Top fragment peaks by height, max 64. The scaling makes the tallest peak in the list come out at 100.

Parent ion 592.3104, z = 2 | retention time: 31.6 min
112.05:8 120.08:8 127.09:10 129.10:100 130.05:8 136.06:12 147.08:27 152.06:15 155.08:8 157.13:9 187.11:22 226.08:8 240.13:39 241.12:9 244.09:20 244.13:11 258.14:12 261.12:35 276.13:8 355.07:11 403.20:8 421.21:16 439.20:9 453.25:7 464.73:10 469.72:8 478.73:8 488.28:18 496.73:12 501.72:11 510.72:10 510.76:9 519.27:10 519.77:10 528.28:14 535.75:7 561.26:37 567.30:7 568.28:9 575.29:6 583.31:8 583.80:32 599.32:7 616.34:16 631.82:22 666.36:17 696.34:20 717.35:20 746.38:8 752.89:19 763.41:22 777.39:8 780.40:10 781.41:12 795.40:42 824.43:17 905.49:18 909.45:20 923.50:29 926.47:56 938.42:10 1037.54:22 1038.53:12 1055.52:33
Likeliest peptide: KEYFQKVNQ
Confidence: very high, 99%
PTMs: none
Monoisotopic mass: 1182.6033 Da
Precursor mass error: +2.5 ppm
Backbone bonds with an ion: 8 of 8
Source protein: Thioredoxin-dependent peroxide reductase, mitochondrial (PRDX3, P30048)
Location: 248-256
Organism: Homo sapiens
Order not fixed by the main ion series: none
Fragment ions: 120.08 -> immonium F, 130.05 -> y(1)-NH3, 147.08 -> y(1), 240.13 -> b(2)-H2O, 241.12 -> b(2)-NH3, 244.09 -> y(2)-NH3, 258.14 -> b(2), 261.12 -> y(2), 276.13 -> int FQ, 403.20 -> b(3)-H2O, 421.21 -> b(3), 439.20 -> int YFQ, 453.25 -> b(7)-H2O++, 488.28 -> y(4), 510.76 -> b(8)-NH3++, 519.27 -> b(8)++, 567.30 -> int YFQK, 568.28 -> b(4), 583.31 -> precursor-H2O++, 583.80 -> precursor-NH3++, 599.32 -> y(5)-NH3, 616.34 -> y(5), 696.34 -> b(5), 746.38 -> y(6)-NH3, 763.41 -> y(6), 824.43 -> b(6), 905.49 -> b(7)-H2O, 909.45 -> y(7)-NH3, 923.50 -> b(7), 926.47 -> y(7), 1037.54 -> b(8), 1055.52 -> y(8)

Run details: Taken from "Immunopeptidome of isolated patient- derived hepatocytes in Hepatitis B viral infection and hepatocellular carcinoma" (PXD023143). Sample from Homo sapiens. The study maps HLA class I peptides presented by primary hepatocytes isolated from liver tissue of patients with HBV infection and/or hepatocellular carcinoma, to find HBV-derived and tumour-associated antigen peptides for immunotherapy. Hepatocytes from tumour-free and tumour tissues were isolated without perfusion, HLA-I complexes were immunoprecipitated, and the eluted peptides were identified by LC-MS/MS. Recorded for this sample: extract: HLA-I bound peptides (immunoprecipitation). Protease digestion: not performed. Instrument: Orbitrap Fusion Lumos (fragmentation by HCD).